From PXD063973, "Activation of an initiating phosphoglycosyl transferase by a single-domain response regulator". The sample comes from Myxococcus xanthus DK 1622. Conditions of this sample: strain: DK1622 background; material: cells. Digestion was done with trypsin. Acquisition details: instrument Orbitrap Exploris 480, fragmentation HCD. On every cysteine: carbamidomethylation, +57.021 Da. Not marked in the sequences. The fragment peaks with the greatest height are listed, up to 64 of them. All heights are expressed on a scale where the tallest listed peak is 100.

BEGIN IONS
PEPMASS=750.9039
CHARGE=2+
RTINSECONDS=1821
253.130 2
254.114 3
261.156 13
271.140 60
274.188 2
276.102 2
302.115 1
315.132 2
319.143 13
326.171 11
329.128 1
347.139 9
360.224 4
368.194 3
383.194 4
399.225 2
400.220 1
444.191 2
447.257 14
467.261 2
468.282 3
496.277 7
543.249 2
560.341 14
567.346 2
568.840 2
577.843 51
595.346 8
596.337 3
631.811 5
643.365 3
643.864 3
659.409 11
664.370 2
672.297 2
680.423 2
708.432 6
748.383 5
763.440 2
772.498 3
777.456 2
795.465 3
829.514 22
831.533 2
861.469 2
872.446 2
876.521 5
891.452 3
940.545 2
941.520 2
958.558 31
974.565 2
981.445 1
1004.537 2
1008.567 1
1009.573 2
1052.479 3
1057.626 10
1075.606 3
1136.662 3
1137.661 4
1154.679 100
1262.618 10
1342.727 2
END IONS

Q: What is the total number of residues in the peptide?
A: Length: 15 residues.

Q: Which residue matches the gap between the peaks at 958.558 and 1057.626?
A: gap=99.068; residue=valine (V); residue mass=99.068

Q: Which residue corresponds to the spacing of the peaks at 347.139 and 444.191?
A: It works out to 97.052, which fits proline (P) (residue mass 97.053).

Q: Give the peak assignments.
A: 261.156 (y2), 360.224 (y3), 447.257 (y4), 560.341 (y5), 659.409 (y6), 772.498 (y7), 829.514 (y8), 958.558 (y9), 1057.626 (y10), 1154.679 (y11), 577.843 (y11++), 643.365 (y12++), 347.139 (b4), 444.191 (b5), 672.297 (b7), 940.545 (y9-H2O), 1136.662 (y11-H2O), 1137.661 (y11-NH3), 568.840 (y11-H2O++), 329.128 (b4-H2O), 319.143 (a4), 276.102 (internal SGM), 326.171 (internal PVE), 383.194 (internal PVEG), 399.225 (internal VEGL), 496.277 (internal PVEGL), 595.346 (internal PVEGLV), 643.864 (y12++ isotope)

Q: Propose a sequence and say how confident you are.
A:
1) ASGMPVEGLVLSVNK	probable, 90%

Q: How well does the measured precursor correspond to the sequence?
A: The mass error is -5.7 ppm, as the calculated m/z is 750.9082.

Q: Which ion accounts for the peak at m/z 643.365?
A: m/z 643.365 is y12++: the last 12 residues (MPVEGLVLSVNK), charge 2+.

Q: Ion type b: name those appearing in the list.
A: b4, b5 and b7.